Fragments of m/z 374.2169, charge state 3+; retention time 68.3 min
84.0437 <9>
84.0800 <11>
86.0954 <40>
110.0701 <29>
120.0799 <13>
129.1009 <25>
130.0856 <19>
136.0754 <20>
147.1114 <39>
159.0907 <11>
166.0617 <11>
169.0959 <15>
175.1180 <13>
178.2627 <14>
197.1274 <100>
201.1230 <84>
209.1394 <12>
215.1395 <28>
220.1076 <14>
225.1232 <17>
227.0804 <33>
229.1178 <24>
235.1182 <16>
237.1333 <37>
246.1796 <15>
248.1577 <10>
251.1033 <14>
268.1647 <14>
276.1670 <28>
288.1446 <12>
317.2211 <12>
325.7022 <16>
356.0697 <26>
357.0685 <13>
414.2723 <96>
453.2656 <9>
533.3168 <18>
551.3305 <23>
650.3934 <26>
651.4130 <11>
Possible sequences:
1. ELDIVHPAVK: 99%
Modified residues: none
Monoisotopic mass: 1119.6288 Da
Explained intensity: 46%
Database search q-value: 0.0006
Measured neutral mass: 1119.629 Da
Assigned peaks: 414.2723 y_4, 86.0954 L/I immonium, 147.1114 y_1, 110.0701 H immonium, 215.1395 a_2, 276.1670 y_5(2+), 650.3934 y_6, 129.1009 y_1-18, 551.3305 y_5, 130.0856 y_1-17, 225.1232 b_2-18, 325.7022 y_6(2+), 246.1796 y_2, 268.1647 internal-PAV, 317.2211 y_3, 84.0800 K-17 immonium, 84.0437 E-18 immonium

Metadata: Yeast (Saccharomyces cerevisiae) strains expressing HA-tagged Tom40 or a Tom40-18 variant were compared with a pdr5-deletion strain carrying the empty p426-ADH vector, four replicates each. The design likely probes proteins associated with the mitochondrial outer membrane translocase Tom40. Sample conditions: organism: Saccharomyces cerevisiae. The proteins had been digested by trypsin. For these spectra the fragmentation method was HCD.